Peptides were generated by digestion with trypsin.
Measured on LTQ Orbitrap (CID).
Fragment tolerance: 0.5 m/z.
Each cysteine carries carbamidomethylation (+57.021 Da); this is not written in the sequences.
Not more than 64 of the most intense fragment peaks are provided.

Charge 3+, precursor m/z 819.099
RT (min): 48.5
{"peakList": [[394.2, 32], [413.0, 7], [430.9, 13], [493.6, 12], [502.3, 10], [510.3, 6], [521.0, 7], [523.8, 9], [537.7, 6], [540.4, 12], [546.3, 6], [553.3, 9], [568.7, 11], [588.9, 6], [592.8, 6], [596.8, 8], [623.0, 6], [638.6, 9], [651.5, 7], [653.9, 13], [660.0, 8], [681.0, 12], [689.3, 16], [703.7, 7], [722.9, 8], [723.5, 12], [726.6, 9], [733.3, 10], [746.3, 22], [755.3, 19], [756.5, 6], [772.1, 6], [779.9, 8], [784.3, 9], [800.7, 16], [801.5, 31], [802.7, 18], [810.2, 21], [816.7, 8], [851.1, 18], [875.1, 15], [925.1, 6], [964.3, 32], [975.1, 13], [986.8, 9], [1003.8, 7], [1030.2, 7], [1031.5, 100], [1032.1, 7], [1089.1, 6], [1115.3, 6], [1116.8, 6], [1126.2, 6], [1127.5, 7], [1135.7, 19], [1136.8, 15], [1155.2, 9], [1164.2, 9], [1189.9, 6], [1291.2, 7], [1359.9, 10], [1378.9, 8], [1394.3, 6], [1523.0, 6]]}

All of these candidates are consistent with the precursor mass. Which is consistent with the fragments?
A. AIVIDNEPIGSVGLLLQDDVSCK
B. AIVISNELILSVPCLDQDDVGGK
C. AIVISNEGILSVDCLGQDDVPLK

A. Matching the b and y ions to the spectrum gives 11 for A, 5 for B and 6 for C.

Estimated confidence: 99%
Peak labels: 394.2 = y3+, 546.3 = b11-H2O++, 681.0 = b14-H2O++, 723.5 = y6+, 746.3 = b15++ or y14++, 755.3 = b7+, 851.1 = y16++ or y7+, 964.3 = y8+, 1030.2 = y19++, 1031.5 = b20++, 1155.2 = b22++, 1378.9 = b14+